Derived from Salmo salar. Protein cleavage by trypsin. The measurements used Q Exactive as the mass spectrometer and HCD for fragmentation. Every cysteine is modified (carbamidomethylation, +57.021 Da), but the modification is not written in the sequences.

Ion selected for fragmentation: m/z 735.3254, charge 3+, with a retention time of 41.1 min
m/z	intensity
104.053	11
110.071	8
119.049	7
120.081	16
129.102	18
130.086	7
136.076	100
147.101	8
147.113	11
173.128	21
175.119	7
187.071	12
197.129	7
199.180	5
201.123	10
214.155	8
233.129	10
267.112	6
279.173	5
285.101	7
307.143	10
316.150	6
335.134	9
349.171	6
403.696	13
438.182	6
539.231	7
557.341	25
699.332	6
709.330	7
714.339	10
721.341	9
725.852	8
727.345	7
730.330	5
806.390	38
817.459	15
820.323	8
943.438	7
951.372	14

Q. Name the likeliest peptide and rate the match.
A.
#1 M(+15.99)HSIN(+0.98)GYMYGNLPGLTMCK | probable

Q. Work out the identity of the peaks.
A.
147.113 → y1 +K
307.143 → y2 +C
438.182 → y3 +M
539.231 → y4 +T
709.330 → y6 +GL
806.390 → y7 +P
403.696 → y7^2+
285.101 → b2 +M(+15.99)H
820.323 → b7
951.372 → b8 +M
129.102 → y1-H2O
130.086 → y1-NH3
173.128 → internal SI-CO
201.123 → internal SI
316.150 → internal SIN(+0.98)
335.134 → internal YGN
104.053 → immonium M
110.071 → immonium H
136.076 → immonium Y

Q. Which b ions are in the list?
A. b2, b7 and b8.

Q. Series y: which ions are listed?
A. y1, y2, y3, y4, y6 and y7.

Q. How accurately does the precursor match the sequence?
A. Theoretical m/z 735.3263; mass error -1.2 ppm.